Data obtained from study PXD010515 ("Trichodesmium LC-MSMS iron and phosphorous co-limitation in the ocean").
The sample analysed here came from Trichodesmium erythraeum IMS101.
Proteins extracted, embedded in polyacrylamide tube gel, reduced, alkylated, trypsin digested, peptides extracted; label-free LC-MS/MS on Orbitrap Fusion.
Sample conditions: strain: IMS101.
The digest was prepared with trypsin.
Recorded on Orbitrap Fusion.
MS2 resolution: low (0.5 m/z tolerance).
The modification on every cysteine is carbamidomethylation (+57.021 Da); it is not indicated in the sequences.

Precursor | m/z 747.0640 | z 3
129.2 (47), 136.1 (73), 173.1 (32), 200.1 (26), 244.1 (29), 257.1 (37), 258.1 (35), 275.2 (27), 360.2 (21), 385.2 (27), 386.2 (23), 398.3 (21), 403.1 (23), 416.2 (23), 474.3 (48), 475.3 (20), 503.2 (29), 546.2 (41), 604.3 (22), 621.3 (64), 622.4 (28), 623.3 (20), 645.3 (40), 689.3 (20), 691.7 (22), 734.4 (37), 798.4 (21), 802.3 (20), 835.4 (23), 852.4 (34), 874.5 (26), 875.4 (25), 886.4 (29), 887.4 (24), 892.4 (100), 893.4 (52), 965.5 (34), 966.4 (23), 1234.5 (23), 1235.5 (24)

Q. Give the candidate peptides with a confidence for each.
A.
  IKPDFGEVYANIGTIFAQQK (0.99)

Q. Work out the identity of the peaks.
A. 136.1 is immonium Y, 257.1 is y2-H2O, 275.2 is y2, 385.2 is y3-H2O, 403.1 is y3, 474.3 is y4, 475.3 is y4+i, 503.2 is y9²⁺, 604.3 is y5-NH3, 621.3 is y5, 622.4 is y5+i, 734.4 is y6, 835.4 is y7, 874.5 is y8-H2O or b16-H2O²⁺, 886.4 is b8, 892.4 is y8, 1234.5 is b11

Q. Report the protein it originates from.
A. Glycosyl transferase, family 2 (Tery_2707, Q111C8), residues 340 to 359.

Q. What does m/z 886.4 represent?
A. The ion b8 gives the peak at m/z 886.4; it corresponds to the first 8 residues (IKPDFGEV), charge 1+.

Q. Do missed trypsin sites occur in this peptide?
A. No missed cleavages.

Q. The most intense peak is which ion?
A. The peak at m/z 892.4 is assigned to y8, which represents the last 8 residues (GTIFAQQK), charge 1+.